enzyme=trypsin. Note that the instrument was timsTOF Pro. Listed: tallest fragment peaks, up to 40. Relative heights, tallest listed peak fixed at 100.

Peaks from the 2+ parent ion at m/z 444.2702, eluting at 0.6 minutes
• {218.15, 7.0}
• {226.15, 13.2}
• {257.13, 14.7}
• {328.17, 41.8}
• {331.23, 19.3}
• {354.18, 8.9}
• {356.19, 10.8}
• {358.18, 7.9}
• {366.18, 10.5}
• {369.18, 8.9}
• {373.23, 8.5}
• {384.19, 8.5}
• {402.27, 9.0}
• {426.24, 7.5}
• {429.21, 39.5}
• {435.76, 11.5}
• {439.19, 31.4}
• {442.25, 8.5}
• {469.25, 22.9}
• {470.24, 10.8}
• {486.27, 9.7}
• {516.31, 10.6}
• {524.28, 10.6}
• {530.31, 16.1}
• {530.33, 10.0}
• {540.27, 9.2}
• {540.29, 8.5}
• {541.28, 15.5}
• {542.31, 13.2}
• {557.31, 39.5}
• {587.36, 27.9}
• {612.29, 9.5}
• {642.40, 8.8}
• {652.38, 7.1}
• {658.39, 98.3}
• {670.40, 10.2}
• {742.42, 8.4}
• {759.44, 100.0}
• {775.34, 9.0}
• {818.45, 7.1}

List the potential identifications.
KTAANAIAK
Estimated probability: 0.99
Runners-up: none

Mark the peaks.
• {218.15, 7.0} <y2+>
• {226.15, 13.2} <unknown>
• {257.13, 14.7} <internal-AAN>
• {328.17, 41.8} <unknown>
• {331.23, 19.3} <y3+>
• {354.18, 8.9} <unknown>
• {356.19, 10.8} <unknown>
• {358.18, 7.9} <unknown>
• {366.18, 10.5} <unknown>
• {369.18, 8.9} <unknown>
• {373.23, 8.5} <unknown>
• {384.19, 8.5} <unknown>
• {402.27, 9.0} <y4+>
• {426.24, 7.5} <unknown>
• {429.21, 39.5} <unknown>
• {435.76, 11.5} <p-NH3++>
• {439.19, 31.4} <unknown>
• {442.25, 8.5} <unknown>
• {469.25, 22.9} <b5-NH3+>
• {470.24, 10.8} <unknown>
• {486.27, 9.7} <b5+>
• {516.31, 10.6} <y5+>
• {524.28, 10.6} <unknown>
• {530.31, 16.1} <unknown>
• {530.33, 10.0} <unknown>
• {540.27, 9.2} <b6-NH3+>
• {540.29, 8.5} <unknown>
• {541.28, 15.5} <unknown>
• {542.31, 13.2} <unknown>
• {557.31, 39.5} <b6+>
• {587.36, 27.9} <y6+>
• {612.29, 9.5} <unknown>
• {642.40, 8.8} <a7+>
• {652.38, 7.1} <b7-H2O+>
• {658.39, 98.3} <y7+>
• {670.40, 10.2} <b7+>
• {742.42, 8.4} <unknown>
• {759.44, 100.0} <y8+>
• {775.34, 9.0} <unknown>
• {818.45, 7.1} <unknown>